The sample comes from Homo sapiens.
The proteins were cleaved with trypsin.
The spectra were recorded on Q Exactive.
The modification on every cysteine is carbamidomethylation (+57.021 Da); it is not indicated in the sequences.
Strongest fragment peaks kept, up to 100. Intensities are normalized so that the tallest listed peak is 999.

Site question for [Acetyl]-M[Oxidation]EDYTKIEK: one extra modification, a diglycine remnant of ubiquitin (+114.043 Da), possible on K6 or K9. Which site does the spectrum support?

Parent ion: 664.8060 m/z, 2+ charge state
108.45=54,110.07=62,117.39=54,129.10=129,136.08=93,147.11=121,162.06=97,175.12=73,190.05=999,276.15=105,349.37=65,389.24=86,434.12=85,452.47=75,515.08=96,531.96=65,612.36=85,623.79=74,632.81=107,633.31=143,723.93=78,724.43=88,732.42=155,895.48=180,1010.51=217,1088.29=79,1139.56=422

Ion evidence (y1 at 147.11, y2 at 276.15 and y3 at 389.24) fits K6, not K9. The modification is assigned to K6: [Acetyl]-M[Oxidation]EDYTK[GG]IEK.

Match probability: 99%
Annotation:
129.10,y1-18
136.08,Imm-Y
147.11,y1
162.06,a1
190.05,b1
276.15,y2
389.24,y3
434.12,b3
632.81,prec-64^2+
633.31,prec-64^2+ M+1
732.42,y5
895.48,y6
1010.51,y7
1139.56,y8